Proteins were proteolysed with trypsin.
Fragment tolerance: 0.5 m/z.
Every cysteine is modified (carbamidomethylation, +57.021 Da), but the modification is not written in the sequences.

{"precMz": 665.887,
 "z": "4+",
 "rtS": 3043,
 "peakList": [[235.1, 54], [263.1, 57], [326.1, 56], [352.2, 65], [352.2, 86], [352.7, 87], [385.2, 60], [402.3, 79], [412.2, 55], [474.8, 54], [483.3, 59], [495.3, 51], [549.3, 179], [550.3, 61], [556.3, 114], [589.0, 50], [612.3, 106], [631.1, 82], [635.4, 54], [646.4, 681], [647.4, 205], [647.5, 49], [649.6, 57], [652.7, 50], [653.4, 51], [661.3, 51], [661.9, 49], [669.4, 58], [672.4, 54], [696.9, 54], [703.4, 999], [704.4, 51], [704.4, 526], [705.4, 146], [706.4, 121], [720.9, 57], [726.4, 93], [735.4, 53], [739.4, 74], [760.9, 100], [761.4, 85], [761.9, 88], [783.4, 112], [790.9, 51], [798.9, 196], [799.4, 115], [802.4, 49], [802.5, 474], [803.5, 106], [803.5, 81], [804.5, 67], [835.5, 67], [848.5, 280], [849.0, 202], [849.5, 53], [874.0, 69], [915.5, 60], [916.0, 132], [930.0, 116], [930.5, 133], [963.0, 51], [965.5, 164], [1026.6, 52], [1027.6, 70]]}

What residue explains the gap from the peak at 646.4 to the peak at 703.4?
Observed 57.0, residue mass 57.0, matched to glycine (G).

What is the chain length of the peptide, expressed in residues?
24 amino acid residues.

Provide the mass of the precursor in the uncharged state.
2659.519 Da, calculated as (m/z − 1.00728) × 4.

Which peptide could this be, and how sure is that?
{"AAIEKVNGMLLKSLQVYVGPFVKR": "near certain, 99%"}

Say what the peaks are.
y(6)^2+ 352.2, b(4) 385.2, y(3) 402.3, y(8)^2+ 483.3, b(5)-H2O 495.3, y(4) 549.3, y(4) 13C 550.3, b(6) 612.3, y(5) 646.4, y(5) 13C 647.4, b(13)-H2O^2+ 669.4, y(12)^2+ 696.9, y(6) 703.4, y(6) 13C 704.4, b(7) 726.4, y(13)^2+ 760.9, b(8) 783.4, b(15)^2+ 798.9, y(7) 802.5, y(7) 13C 803.5, b(16)^2+ 848.5, y(15)^2+ 874.0, b(17)^2+ 930.0, y(8) 965.5, b(10) 1027.6

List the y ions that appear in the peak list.
y3, y4, y5, y6, y7, y8, y12, y13 and y15.

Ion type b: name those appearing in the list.
b4, b6, b7, b8, b10, b15, b16 and b17.

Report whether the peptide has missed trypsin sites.
3, located after K5, K12 and K23.

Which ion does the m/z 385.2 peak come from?
m/z 385.2, ion b(4), the first 4 residues (AAIE), charge 1+.